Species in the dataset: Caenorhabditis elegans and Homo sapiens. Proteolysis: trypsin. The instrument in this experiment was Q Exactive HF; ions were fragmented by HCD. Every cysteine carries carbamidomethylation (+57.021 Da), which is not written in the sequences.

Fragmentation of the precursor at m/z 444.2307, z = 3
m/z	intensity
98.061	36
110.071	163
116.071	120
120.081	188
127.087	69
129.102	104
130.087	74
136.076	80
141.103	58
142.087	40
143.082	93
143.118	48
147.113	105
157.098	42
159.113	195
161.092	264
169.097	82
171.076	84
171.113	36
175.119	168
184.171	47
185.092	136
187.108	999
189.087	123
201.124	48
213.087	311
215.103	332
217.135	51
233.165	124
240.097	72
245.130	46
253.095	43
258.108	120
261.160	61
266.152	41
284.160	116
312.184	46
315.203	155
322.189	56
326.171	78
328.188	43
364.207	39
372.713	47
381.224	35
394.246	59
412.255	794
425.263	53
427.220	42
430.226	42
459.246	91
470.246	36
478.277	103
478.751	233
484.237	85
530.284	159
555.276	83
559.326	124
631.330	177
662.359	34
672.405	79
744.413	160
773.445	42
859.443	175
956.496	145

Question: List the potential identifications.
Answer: TSSVPDLTAHFR
Certainty: near certain, 99%

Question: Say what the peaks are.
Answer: Imm-H at 110.071; Imm-F at 120.081; a2 at 161.092; b2-18 at 171.076; y1 at 175.119; b2 at 189.087; b3-18 at 258.108; int. SVP-18 at 266.152; int. SVP at 284.160; y2 at 322.189; int. PDL at 326.171; y6^2 at 372.713; int. PDLT at 427.220; y7^2 at 430.226; y3 at 459.246; y8^2 at 478.751; y4 at 530.284; y5 at 631.330; y6 at 744.413; y7 at 859.443; y8 at 956.496

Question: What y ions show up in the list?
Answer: y1, y2, y3, y4, y5, y6, y7 and y8.